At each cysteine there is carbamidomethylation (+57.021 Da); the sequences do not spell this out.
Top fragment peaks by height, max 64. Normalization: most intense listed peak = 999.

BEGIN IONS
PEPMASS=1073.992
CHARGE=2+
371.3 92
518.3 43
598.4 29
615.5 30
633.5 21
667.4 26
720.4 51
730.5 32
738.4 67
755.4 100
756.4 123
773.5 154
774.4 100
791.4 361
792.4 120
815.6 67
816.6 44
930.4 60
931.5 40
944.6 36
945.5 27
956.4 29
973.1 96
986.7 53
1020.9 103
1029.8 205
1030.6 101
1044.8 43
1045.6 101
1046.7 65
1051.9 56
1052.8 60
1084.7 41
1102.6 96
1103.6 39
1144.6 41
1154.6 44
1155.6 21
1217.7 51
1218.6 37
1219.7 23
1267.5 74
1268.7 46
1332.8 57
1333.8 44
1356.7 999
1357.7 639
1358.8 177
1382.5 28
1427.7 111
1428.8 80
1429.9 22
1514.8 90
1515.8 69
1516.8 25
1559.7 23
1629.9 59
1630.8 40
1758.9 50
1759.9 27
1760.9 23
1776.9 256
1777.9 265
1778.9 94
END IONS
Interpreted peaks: 371.3 -> y4 | 518.3 -> y5 | 930.4 -> y9 | 1045.6 -> y10 | 1144.6 -> y11 | 1356.7 -> y13 | 1427.7 -> y14 | 1514.8 -> y15 | 944.6 -> y19++ | 633.5 -> b6 | 720.4 -> b7 | 791.4 -> b8 | 1102.6 -> b11 | 1217.7 -> b12 | 1629.9 -> b16 | 1776.9 -> b17 | 973.1 -> b19++ | 1029.8 -> b20++ | 615.5 -> b6-H2O | 773.5 -> b8-H2O | 1758.9 -> b17-H2O | 792.4 -> b8 isotope | 931.5 -> y9 isotope | 1046.7 -> y10 isotope | 1103.6 -> b11 isotope | 1218.6 -> b12 isotope | 1357.7 -> y13 isotope | 1428.8 -> y14 isotope | 1515.8 -> y15 isotope | 1630.8 -> b16 isotope | 1777.9 -> b17 isotope
Proposed peptides:
  (+43.01)-TDKSSASAPDVDDPEAFPALA, probability 55%
  TDK(+43.01)SSASAPDVDDPEAFPALA, probability 15%
These differ only in where the modification sits.

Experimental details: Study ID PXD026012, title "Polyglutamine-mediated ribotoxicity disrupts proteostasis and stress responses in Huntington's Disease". Species listed for the study: Homo sapiens and Mus musculus. The study asks how polyglutamine-expanded huntingtin disrupts translation, leading to ribosome pausing, collisions and eIF5A depletion in Huntington's disease models. Proteomics was done on isolated polysomes, including RNase-digested polysomes, and on detergent-resistant aggregate fractions from HD mouse brain and cultured cells. Recorded for this sample: method: CID, ion trap MS/MS peak list (MaxQuant). Enzymatic digestion was performed using trypsin. MS2 resolution: low (0.5 m/z tolerance).